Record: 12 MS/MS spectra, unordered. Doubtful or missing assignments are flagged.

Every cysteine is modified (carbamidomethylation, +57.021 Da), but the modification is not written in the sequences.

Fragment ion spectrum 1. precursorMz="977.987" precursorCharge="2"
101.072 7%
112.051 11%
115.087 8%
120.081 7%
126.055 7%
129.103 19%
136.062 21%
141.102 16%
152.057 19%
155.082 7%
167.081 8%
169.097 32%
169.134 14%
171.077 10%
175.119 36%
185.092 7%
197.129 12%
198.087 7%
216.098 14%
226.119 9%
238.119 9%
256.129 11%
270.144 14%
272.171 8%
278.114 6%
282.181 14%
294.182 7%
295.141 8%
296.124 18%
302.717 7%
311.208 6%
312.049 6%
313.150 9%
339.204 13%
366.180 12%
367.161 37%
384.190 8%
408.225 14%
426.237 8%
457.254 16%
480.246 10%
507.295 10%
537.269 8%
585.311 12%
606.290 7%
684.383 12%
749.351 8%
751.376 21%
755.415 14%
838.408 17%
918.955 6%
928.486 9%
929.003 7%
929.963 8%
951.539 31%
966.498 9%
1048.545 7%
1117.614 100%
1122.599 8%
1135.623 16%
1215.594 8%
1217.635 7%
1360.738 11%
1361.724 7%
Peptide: QSPALGSVPS[Phospho]PVAVQGPGAR
Match confidence: highly likely
Could also be: QSPALGS[Phospho]VPSPVAVQGPGAR - less likely
Protein match: Bromo domain-containing protein (NCU09482, Q7SC01)
Precursor neutral mass: 1953.959 Da
Ions assigned for the first candidate: a(1) 101.072, internal-PA-CO 141.102, internal-GP 155.082, internal-SP-H2O 167.081, internal-PA 169.097, internal-VP-CO 169.134, y(1) 175.119, internal-SP 185.092, internal-VP 197.129, b(2)-H2O 198.087, b(2) 216.098, internal-PGA 226.119, internal-SPA-H2O 238.119, internal-SPA 256.129, internal-PAL 282.181, b(3)-H2O 295.141, b(3)-NH3 296.124, b(3) 313.150, internal-PALG 339.204, b(4)-H2O 366.180, b(4)-NH3 367.161, b(4) 384.190, internal-PALGS 426.237, y(5) 457.254, b(5)-NH3 480.246, b(6)-NH3 537.269, y(6) 585.311, y(7) 684.383, y(8) 755.415, parent-H3PO4 2+ 929.003, y(10) 951.539, y(12)-H3PO4 1117.614, y(12) 1215.594, y(15)-H3PO4 1360.738

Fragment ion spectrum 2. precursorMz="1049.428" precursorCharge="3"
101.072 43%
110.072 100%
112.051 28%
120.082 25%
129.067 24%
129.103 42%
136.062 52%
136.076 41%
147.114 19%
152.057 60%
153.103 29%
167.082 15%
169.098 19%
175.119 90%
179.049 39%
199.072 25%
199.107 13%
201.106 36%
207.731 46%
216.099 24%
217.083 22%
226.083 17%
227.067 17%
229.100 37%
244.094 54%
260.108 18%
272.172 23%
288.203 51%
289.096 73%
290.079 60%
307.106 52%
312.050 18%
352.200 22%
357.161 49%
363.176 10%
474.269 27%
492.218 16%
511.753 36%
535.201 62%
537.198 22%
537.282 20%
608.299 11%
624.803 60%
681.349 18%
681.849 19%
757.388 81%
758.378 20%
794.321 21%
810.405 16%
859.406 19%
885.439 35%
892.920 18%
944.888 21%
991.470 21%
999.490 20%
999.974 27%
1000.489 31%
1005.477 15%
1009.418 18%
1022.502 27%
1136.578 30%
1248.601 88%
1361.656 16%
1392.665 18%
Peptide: NEDQEGS[Phospho]VHS[Phospho]AEDVQLPEHQGPEGEIR
Match confidence: highly likely
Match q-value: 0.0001
Protein match: Ataxin-10 homolog (NCU03964, Q7RZA4)
Precursor neutral mass: 3145.262 Da
Ions assigned: imm Q 101.072, imm H 110.072, y(1) 175.119, a(2) 216.099, b(2)-H2O 226.083, b(2)-NH3 227.067, b(2) 244.094, y(2) 288.203, y(4) 474.269, internal-PEHQ 492.218, y(9) 2+ 511.753, y(11) 2+ 624.803, y(12) 2+ 681.349, y(12) 2+ isotope 681.849, y(7) 757.388, y(8) 885.439, y(9)-NH3 1005.477, y(9) 1022.502, y(11) 1248.601, y(12) 1361.656

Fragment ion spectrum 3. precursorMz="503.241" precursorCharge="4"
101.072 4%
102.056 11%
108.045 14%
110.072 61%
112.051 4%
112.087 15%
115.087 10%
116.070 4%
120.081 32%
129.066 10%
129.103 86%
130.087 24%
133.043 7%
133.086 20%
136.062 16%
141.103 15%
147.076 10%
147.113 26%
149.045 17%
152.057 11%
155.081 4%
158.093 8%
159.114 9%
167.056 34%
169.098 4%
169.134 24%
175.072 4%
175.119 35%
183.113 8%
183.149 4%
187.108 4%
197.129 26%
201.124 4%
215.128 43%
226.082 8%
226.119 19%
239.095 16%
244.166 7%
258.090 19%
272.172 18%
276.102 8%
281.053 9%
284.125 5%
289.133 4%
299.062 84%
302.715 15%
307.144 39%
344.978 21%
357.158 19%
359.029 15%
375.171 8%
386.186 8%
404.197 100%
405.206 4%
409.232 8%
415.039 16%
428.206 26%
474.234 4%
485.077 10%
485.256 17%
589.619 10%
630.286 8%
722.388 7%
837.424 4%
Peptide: SSSRPDRS[Phospho]PERLAETNK
Match confidence: more likely than not
Could also be: SSSRPDRSPERLAET[Phospho]NK - less likely
Protein match: Rho GTPase activator Rga (NCU07688, V5INV2)
Precursor neutral mass: 2008.935 Da
Ions assigned for the first candidate: imm E 102.056, imm R-NH3 112.087, y(1)-H2O 129.103, y(1)-NH3 130.087, a(2) 147.076, y(1) 147.113, b(2) 175.072, b(8)-H3PO4 2+ 428.206, b(6) 630.286

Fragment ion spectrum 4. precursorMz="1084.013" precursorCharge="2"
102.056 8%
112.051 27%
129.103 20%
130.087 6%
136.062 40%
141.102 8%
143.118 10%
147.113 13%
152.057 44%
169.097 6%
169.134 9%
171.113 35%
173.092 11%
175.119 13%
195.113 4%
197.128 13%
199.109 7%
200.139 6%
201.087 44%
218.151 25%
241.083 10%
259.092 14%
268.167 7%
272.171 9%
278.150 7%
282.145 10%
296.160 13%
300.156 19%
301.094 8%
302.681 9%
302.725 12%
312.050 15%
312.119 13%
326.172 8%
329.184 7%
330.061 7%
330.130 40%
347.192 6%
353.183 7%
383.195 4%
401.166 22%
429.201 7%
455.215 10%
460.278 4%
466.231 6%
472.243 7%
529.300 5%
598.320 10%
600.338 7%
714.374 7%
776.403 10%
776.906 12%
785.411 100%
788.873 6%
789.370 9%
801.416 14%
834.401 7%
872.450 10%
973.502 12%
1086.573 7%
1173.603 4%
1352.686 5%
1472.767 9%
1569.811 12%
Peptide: VAEEAPPTTSLTASNAS[Phospho]LEAK
Match confidence: almost certain
Protein match: Glucan synthesis regulatory protein (cot-2, P38678)
Precursor neutral mass: 2166.011 Da
Ions assigned: imm E 102.056, y(1)-H2O 129.103, y(1)-NH3 130.087, a(2) 143.118, y(1) 147.113, b(2) 171.113, y(2)-H2O 200.139, y(2) 218.151, internal-PPT-H2O 278.150, b(3)-H2O 282.145, internal-PPT 296.160, b(3) 300.156, internal-AEE-H2O 312.119, y(3)-H2O 329.184, internal-AEE 330.130, y(3) 347.192, internal-AEEA 401.166, b(4) 429.201, y(4) 460.278, y(5)-H3PO4 529.300, y(6)-H3PO4 600.338, y(7)-H3PO4 714.374, y(16)-H3PO4 2+ 785.411, y(8)-H3PO4 801.416, y(16) 2+ 834.401, y(9)-H3PO4 872.450, y(10)-H3PO4 973.502, y(11)-H3PO4 1086.573, y(15)-H3PO4 1472.767, y(16)-H3PO4 1569.811

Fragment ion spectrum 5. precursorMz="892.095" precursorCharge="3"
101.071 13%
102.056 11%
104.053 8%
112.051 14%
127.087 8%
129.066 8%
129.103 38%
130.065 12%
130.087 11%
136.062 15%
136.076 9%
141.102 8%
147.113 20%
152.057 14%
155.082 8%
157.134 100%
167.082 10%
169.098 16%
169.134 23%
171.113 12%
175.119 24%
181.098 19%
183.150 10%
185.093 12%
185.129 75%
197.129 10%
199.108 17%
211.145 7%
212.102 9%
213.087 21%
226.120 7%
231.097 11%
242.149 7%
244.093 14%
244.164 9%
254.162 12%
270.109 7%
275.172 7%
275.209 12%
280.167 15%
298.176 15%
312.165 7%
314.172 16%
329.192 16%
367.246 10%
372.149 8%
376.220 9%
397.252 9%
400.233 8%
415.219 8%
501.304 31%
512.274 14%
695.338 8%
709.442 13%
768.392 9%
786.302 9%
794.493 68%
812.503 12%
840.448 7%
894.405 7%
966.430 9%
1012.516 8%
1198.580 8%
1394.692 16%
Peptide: ALETPTVVDQQPVADGDQGAT[Phospho]PEKK
Match confidence: highly likely
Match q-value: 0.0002
Protein match: Uncharacterized protein (NCU04665, Q1K6F7)
Precursor neutral mass: 2673.263 Da
Ions assigned: imm Q 101.071, imm E 102.056, y(1)-H2O 129.103, y(1)-NH3 130.087, y(1) 147.113, a(2) 157.134, b(2) 185.129, y(4)-H2O 2+ 242.149, internal-ADG 244.093, y(2) 275.209, internal-PTV-H2O 280.167, internal-PTV 298.176, b(3) 314.172, b(4) 415.219, y(4) 501.304, b(5) 512.274, y(10)-H3PO4 1012.516, y(12)-H3PO4 1198.580, y(14)-H3PO4 1394.692

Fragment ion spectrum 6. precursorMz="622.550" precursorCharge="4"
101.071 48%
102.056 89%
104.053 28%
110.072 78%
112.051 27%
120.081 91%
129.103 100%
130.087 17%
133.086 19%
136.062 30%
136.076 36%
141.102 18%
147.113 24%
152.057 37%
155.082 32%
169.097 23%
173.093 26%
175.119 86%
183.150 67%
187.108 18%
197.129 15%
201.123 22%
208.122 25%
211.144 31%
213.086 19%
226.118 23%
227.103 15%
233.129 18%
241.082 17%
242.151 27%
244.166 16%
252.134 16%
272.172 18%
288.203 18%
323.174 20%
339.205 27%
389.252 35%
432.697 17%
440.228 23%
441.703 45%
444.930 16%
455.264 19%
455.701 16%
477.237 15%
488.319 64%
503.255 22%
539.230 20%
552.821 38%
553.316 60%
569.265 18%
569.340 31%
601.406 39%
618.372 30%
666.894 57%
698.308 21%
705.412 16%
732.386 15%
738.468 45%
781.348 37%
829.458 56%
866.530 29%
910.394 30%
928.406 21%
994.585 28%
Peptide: EAT[Phospho]REETEEPLQQQHIVTLR
Match confidence: about even
Could also be: EATREET[Phospho]EEPLQQQHIVTLR - less likely
Protein match: SWI-SNF complex subunit (snf5, Q7RXT7)
Precursor neutral mass: 2486.171 Da
Ions assigned for the first candidate: imm Q 101.071, a(1) 102.056, imm H 110.072, a(2) 173.093, y(1) 175.119, y(2) 288.203, internal-PLQ 339.205, y(3) 389.252, b(4)-H3PO4 440.228, y(11) 3+ 444.930, y(4) 488.319, y(9)-H2O 2+ 552.821, y(9)-NH3 2+ 553.316, b(5)-H3PO4 569.265, y(5) 601.406, y(10) 2+ 618.372, y(11) 2+ 666.894, b(6)-H3PO4 698.308, internal-PLQQQH 732.386, y(6) 738.468, y(7) 866.530, b(8)-H3PO4 928.406, y(8) 994.585

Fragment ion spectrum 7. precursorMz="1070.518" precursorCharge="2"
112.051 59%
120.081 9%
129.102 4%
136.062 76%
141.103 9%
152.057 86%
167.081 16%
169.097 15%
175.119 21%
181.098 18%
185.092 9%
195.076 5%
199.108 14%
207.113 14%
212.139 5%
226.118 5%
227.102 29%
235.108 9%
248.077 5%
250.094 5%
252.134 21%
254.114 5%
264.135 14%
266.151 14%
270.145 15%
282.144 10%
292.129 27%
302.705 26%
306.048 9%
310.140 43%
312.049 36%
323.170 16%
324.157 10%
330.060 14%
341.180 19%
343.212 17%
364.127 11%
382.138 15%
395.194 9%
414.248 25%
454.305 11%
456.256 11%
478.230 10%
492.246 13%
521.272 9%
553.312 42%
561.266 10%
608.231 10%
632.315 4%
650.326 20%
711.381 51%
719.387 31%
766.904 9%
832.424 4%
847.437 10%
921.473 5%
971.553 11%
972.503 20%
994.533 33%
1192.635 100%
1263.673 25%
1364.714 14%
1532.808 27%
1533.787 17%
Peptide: VTT[Phospho]PEPATAPTPSVPAEAPAR
Match confidence: highly likely
Could also be: VT[Phospho]TPEPATAPTPSVPAEAPAR - less likely
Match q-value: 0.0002
Protein match: Exocyst complex component Sec3 (NCU09869, V5IM27)
Precursor neutral mass: 2139.021 Da
Ions assigned for the first candidate: y(1) 175.119, internal-PAT-H2O 252.134, internal-PAT 270.145, internal-PEP 324.157, internal-PATA 341.180, y(3) 343.212, b(3)-H2O 364.127, b(3) 382.138, internal-PEPA 395.194, y(4) 414.248, b(5) 608.231, y(7) 711.381, y(16) 2+ 766.904, y(19)-H3PO4 2+ 921.473, y(10) 994.533, y(12) 1192.635, y(13) 1263.673, y(14) 1364.714, y(16) 1532.808

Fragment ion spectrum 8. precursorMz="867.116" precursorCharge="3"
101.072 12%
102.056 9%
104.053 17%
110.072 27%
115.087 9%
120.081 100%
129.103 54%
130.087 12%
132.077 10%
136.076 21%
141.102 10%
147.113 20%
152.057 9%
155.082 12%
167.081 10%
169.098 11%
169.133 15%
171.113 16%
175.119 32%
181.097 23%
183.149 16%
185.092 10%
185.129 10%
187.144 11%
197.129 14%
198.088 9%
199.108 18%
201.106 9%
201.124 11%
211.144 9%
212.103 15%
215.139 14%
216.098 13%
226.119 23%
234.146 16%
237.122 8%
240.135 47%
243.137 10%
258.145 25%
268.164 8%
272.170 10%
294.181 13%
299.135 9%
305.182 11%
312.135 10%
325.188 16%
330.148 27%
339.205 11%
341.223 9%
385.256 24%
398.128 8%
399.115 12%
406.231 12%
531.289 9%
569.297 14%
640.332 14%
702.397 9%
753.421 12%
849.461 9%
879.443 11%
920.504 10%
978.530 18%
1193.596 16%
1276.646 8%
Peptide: GSIINTASVVALVGSAT[Phospho]PQLAYTASK
Match confidence: more likely than not
Precursor neutral mass: 2598.326 Da
Ions assigned: imm Q 101.072, y(1)-H2O 129.103, y(1)-NH3 130.087, imm Y 136.076, y(1) 147.113, internal-GSA-H2O 198.088, internal-GSA 216.098, y(2) 234.146, b(3)-H2O 240.135, b(3) 258.145, y(3) 305.182, internal-PQL 339.205, y(4) 406.231, y(10)-H3PO4 2+ 531.289, y(5) 569.297, y(6) 640.332, y(7) 753.421, y(9) 978.530, y(13)-H3PO4 1276.646

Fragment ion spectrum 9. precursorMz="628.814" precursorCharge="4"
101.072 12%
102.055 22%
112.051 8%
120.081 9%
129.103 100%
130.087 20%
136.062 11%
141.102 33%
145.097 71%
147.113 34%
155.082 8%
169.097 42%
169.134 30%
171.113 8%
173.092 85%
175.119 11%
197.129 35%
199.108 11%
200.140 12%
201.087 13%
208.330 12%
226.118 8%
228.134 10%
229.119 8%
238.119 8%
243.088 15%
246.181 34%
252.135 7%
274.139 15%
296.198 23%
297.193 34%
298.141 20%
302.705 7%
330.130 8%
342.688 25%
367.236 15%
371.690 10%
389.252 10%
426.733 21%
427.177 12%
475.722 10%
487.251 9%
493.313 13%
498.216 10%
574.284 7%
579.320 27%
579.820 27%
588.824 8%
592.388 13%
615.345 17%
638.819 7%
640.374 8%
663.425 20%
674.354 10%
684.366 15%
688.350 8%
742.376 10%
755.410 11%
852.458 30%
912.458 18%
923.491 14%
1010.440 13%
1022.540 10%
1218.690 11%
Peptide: TATPAEEAEPAKPVVAPAS[Phospho]PENKK
Match confidence: highly likely
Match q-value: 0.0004
Protein match: HMG box domain-containing protein (NCU03126, Q7SFW9)
Precursor neutral mass: 2511.227 Da
Ions assigned: imm E 102.055, y(1)-H2O 129.103, y(1)-NH3 130.087, a(2) 145.097, y(1) 147.113, b(2)-H2O 155.082, b(2) 173.092, b(3) 274.139, internal-PVV 296.198, internal-PAK 297.193, internal-PAE 298.141, internal-AEE 330.130, y(6)-H3PO4 2+ 342.688, internal-PVVA 367.236, y(3) 389.252, y(8)-H3PO4 2+ 426.733, y(8) 2+ 475.722, internal-PAKPV 493.313, internal-PAEEA 498.216, y(5) 615.345, y(6)-H3PO4 684.366, b(14)-NH3 2+ 688.350, y(7)-H3PO4 755.410, y(8)-H3PO4 852.458, y(9)-H3PO4 923.491, y(20)-H3PO4 2+ 1022.540, y(12)-H3PO4 1218.690

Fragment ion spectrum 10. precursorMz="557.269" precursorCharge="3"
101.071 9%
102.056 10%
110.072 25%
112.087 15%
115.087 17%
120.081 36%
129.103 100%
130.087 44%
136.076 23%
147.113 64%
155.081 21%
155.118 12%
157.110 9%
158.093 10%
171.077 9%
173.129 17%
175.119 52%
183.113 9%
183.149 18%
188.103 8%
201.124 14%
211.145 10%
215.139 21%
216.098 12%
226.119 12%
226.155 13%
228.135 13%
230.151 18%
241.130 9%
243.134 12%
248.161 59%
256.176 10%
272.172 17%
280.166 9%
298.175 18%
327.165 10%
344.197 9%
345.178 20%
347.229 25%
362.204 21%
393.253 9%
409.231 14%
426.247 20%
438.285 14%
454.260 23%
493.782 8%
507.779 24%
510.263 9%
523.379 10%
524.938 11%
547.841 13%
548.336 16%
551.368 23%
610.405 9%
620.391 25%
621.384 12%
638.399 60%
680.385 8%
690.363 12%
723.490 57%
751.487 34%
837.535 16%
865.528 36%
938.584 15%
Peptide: KSDKFEAVS[Phospho]PTAPGR
Match confidence: about even
Could also be: TS[Phospho]SEVARAGAAGRAER at M+1 - less likely
Precursor neutral mass: 1668.785 Da
Ions assigned for the first candidate: imm E 102.056, imm R-NH3 112.087, imm F 120.081, y(1)-H2O 157.110, y(1)-NH3 158.093, y(1) 175.119

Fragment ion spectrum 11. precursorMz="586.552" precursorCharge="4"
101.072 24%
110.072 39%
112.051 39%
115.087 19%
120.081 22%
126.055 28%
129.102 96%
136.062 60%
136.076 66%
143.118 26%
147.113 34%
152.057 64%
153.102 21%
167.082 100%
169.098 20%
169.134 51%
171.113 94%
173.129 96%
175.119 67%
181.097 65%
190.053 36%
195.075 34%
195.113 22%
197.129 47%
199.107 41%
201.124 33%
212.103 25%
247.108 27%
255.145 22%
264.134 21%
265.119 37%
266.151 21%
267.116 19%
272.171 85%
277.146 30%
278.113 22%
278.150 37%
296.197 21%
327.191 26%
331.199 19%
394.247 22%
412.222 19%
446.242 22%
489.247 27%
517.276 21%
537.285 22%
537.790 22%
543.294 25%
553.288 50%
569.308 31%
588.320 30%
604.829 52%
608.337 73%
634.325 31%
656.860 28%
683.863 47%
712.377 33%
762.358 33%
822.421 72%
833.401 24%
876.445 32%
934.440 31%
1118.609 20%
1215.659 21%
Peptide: TPPVVAST[Phospho]PTPPPAKPTAPSHGR
Match confidence: about even
Could also be: TPPVVASTPT[Phospho]PPPAKPTAPSHGR - less likely; TPPVVAS[Phospho]TPTPPPAKPTAPSHGR - less likely
Protein match: MIF4G domain-containing protein (NCU07868, U9WGE0)
Precursor neutral mass: 2342.179 Da
Ions assigned for the first candidate: imm H 110.072, a(2) 171.113, y(1) 175.119, b(2)-H2O 181.097, b(2) 199.107, internal-PPA 266.151, y(5) 2+ 277.146, b(3)-H2O 278.150, internal-PVV 296.197, internal-PPAK 394.247, y(5) 553.288, y(12) 2+ 608.337, y(13) 2+ 656.860, y(8) 822.421, y(11) 1118.609, y(12) 1215.659

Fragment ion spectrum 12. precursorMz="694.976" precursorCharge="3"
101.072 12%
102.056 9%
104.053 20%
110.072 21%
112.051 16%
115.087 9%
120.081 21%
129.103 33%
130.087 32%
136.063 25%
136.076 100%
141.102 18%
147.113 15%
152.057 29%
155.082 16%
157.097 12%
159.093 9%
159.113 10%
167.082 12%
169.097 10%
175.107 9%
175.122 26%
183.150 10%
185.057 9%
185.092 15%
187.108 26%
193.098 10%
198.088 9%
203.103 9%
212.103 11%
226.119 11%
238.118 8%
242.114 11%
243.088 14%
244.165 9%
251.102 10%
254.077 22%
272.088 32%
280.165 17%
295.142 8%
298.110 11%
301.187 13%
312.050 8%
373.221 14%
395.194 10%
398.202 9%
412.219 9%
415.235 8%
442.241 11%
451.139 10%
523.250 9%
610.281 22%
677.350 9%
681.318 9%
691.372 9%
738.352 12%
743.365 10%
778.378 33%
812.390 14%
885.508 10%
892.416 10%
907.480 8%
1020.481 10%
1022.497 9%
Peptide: DSSIPWS[Phospho]PIQNPASSSSSR
Match confidence: more likely than not
Precursor neutral mass: 2081.906 Da
Ions assigned: imm Q 101.072, imm W 159.093, y(1) 175.122, b(2)-H2O 185.057, b(3)-H2O 272.088, y(5) 523.250, y(6) 610.281, y(7) 681.318, y(14)-H3PO4 2+ 743.365, y(8) 778.378, y(9) 892.416, y(10) 1020.481

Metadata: Sample origin: Neurospora crassa. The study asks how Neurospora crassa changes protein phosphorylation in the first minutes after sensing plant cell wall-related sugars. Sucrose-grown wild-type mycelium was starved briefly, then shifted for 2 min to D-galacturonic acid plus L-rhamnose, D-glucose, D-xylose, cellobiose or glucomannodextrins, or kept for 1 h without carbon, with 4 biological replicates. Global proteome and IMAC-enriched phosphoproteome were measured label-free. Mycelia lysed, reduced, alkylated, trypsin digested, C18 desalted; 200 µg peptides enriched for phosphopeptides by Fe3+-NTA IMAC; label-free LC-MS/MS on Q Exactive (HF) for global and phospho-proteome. Proteins were digested with trypsin.